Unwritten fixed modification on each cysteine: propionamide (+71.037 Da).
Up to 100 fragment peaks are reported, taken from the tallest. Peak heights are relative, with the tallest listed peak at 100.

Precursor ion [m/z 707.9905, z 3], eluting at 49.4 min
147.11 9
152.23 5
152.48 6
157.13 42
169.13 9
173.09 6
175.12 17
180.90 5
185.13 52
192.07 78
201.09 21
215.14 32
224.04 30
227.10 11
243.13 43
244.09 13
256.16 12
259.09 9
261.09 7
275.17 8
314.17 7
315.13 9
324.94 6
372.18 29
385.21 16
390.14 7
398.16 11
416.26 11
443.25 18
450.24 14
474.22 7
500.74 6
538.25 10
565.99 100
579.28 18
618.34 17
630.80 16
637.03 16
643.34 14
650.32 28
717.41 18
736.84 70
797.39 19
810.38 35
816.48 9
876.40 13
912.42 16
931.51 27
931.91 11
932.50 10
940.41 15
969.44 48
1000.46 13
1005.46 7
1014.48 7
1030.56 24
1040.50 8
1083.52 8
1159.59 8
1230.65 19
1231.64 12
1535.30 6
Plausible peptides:
1. LEEMFPDEMDTPRDVAAR [0.90]
PTMs: none | Precursor mass error: -0.5 ppm | Explained intensity: 25% | From protein: Pre-rRNA-processing protein TSR1 homolog (Tsr1, Q5SWD9) | Residues: 479-496
Peak assignments:
175.12	y1
215.14	a2
243.13	b2
372.18	b3
416.26	y4
443.25	y8(2+)
630.80	y11(2+)
736.84	y13(2+)
810.38	y14(2+)
931.91	y16-17(2+)
940.41	y16(2+)
Likely also present: LSKNEAPEGNLGDFAEFQR (3+, m/z 708.01): y3 450.24, y4 579.28, b6 643.34, y5 650.32, y6 797.39, y7 912.42, y8 969.44, b10 1040.50

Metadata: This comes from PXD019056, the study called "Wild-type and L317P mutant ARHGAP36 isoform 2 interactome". Origin (species): Mus musculus. Sample details: strain: NIH-3T3; material: fibroblast cells; treatment: retroviral transduction of ARHGAP36-LAP; time: 24 hours after transduction; medium: DMEM with 10% calf serum; extract: LAP tandem affinity purification (anti-GFP and S-protein beads), on-bead digest. Digestion protease: trypsin.